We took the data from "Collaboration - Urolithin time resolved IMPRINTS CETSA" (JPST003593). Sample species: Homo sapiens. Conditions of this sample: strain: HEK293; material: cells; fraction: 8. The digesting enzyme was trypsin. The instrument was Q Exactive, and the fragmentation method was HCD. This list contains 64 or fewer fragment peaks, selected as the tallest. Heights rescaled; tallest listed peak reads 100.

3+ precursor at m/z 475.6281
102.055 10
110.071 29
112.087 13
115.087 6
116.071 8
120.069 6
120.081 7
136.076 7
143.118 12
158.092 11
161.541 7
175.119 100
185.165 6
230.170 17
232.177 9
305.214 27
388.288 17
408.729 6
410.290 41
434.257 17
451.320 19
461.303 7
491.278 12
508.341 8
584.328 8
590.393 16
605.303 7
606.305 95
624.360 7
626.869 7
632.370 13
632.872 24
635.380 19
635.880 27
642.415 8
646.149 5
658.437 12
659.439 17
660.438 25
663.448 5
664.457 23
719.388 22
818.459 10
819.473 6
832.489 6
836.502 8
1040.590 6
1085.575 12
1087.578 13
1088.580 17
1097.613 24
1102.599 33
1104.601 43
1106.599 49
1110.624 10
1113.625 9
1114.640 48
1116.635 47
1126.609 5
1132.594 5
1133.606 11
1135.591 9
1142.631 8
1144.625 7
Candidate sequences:
#1 [+304.2071]-EGDIVK[+304.2071]R (99%)
Modified residues: a TMTpro tag on the N-terminus and a TMTpro tag on K6
Elemental formula: C50[13C]14H111N13[15N]4O18
Calculated mass: 1423.8644 Da
Precursor mass error: -1.4 ppm
Matched intensity: 33%
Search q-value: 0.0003
Source protein: ATP synthase F(1) complex subunit alpha, mitochondrial (ATP5F1A, P25705)
Precursor neutral mass: 1423.862 Da
Residues whose order the peaks leave open: none
Matched peaks:
- imm(E), 102.055
- imm(R-NH3), 112.087
- y(1)-NH3, 158.092
- y(1), 175.119
- tag ion, 305.214
- y(4) 2+, 410.290
- b(1), 434.257
- b(2), 491.278
- y(2)-NH3, 590.393
- b(3), 606.305
- b(4), 719.388
- b(5), 818.459